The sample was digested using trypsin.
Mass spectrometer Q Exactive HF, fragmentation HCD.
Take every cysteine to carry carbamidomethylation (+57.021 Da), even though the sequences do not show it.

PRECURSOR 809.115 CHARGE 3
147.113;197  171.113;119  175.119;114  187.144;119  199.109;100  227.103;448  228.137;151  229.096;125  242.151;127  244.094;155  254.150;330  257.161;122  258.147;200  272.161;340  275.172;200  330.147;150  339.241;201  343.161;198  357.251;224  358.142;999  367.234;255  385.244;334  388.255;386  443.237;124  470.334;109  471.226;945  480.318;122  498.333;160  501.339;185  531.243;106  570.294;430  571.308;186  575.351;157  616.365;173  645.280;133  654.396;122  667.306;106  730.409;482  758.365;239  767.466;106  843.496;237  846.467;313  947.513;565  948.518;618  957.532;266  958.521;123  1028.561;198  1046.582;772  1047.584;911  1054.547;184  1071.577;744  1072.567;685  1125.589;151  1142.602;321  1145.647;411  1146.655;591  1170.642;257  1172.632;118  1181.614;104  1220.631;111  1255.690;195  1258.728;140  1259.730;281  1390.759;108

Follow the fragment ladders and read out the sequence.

Charge 3+ and m/z 809.115 put the neutral mass of the precursor at 2424.323 Da.

y series, read from the C-terminus, beginning at water plus a proton (19.018):
y1 147.113: +128.095 = K
y2 275.172: +128.059 = Q
y3 388.255: +113.083 = L/I
y4 501.339: +113.084 = L/I
y5 616.365: +115.026 = D
y6 730.409: +114.044 = N
y7 843.496: +113.087 = L/I
y8 957.532: +114.036 = N
y9 1071.577: +114.045 = N
y10 1170.642: +99.065 = V
The whole peptide (MH+) lies 1254.69 above the last y ion, matching an unresolved gap

From a start of one proton (1.007), the b ions read from the N-terminal end:
b2 171.113: +170.106 = a gap that could be A + V, or G + L/I
b3 272.161: +101.048 = T
b4 385.244: +113.083 = L/I
b5 498.333: +113.089 = L/I
b? 1028.561: +530.228 = an unresolved gap
b? 1142.602: +114.041 = N
b? 1255.690: +113.088 = L/I

These singly charged ions give only part of the sequence: [gap 170.106]TLL[gap 530.228]NLVNNLNDLLQK. Each L may be isoleucine.

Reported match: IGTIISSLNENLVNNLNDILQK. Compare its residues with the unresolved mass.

170.106 Da is IG, whose residues add up to 170.106.
530.228 Da is SSLNE, whose residues add up to 530.234.
Calculated mass 2424.322 Da; observed 2424.323 Da.

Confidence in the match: confident
Ions assigned: 147.11 -> y1 | 171.11 -> b2 | 254.15 -> b3-H2O | 257.16 -> y2-H2O | 258.15 -> y2-NH3 | 272.16 -> b3 | 275.17 -> y2 | 343.16 -> internal LND | 357.25 -> a4 | 367.23 -> b4-H2O | 385.24 -> b4 | 388.26 -> y3 | 470.33 -> a5 | 480.32 -> b5-H2O | 498.33 -> b5 | 501.34 -> y4 | 616.37 -> y5 | 730.41 -> y6 | 767.47 -> b8-H2O | 843.50 -> y7 | 957.53 -> y8 | 1028.56 -> b10 | 1054.55 -> y9-NH3 | 1071.58 -> y9 | 1125.59 -> b11-NH3 | 1142.60 -> b11 | 1170.64 -> y10 | 1255.69 -> b12